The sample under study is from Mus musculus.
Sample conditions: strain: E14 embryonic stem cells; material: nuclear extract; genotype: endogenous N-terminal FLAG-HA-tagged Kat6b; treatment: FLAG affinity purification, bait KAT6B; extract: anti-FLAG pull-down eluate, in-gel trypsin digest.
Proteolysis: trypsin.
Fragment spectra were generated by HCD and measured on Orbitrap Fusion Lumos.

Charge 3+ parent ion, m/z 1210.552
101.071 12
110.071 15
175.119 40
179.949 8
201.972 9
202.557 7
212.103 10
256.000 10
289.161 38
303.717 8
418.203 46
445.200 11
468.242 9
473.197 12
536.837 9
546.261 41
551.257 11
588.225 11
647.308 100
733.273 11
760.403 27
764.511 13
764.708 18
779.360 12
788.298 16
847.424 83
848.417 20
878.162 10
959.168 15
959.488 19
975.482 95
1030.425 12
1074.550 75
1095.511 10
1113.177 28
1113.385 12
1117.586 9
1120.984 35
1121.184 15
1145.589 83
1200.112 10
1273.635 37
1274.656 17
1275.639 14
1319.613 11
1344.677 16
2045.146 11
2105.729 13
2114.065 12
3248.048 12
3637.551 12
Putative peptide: NSDGVDAELEEGGPAAVEIDSETAQAVQSLTQENR [0.90]
Modifications: none
Protein's organism: Mus musculus
Precursor neutral mass: 3628.634 Da
Order taken from the database: N1-V5, A7-E8, L9-E10, E11-T23, S29-L30
Assignments: y1 +R (175.119), y2 +N (289.161), y3 +E (418.203), y4 +Q (546.261), y5 +T (647.308), y7 +SL (847.424), y8 +Q (975.482), y9 +V (1074.550), y10 +A (1145.589), y11 +Q (1273.635), y12 +A (1344.677), b5 (473.197), b6 +D (588.225), b8 +AE (788.298), b10 +LE (1030.425), a5 (445.200), int GGP (212.103), int PAAVE (468.242), Imm-Q (101.071)